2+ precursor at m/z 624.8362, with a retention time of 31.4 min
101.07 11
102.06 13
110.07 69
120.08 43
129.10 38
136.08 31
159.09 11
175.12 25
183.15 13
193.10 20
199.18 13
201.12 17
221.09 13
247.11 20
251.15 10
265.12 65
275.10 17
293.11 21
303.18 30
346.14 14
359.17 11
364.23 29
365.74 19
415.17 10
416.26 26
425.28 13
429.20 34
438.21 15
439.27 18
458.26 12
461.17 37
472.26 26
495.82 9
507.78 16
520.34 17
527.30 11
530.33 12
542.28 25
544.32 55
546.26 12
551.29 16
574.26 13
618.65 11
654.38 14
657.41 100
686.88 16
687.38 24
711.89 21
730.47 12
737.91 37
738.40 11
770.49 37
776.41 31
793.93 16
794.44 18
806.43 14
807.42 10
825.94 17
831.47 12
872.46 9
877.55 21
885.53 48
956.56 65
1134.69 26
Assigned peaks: [(101.07, "Imm-Q"), (102.06, "a1"), (136.08, "Imm-Y"), (175.12, "y1"), (265.12, "a2"), (275.10, "b2-H2O"), (293.11, "b2"), (303.18, "y3"), (346.14, "b3-H2O"), (416.26, "y4"), (461.17, "b4-H2O"), (527.30, "y5-NH3"), (544.32, "y5"), (574.26, "b5-H2O"), (657.41, "y6"), (770.49, "y7"), (885.53, "y8"), (956.56, "y9")]
First choice: EYADILQIGAR
Assignment confidence: very strong
Next best: nothing close
Chemical formula: C55H89N15O18 | Error: +5.5 ppm | Matched intensity: 41% | Cleavages seen: 8 of 10 | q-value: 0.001 | Neutral mass: 1247.658 Da | Specificity: one end was not made by the enzyme | Residues whose order the peaks leave open: E1-Y2, G9-A10

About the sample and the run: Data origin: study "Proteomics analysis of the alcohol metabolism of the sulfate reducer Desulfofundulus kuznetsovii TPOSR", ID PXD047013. The specimen is from Desulfofundulus sp. TPOSR. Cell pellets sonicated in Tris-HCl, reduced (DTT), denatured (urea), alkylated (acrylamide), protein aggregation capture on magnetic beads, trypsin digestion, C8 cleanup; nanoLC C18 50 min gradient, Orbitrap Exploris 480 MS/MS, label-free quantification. Protease for the digest: trypsin. Mass spectrometer: Orbitrap Exploris 480. Fragmentation method: HCD.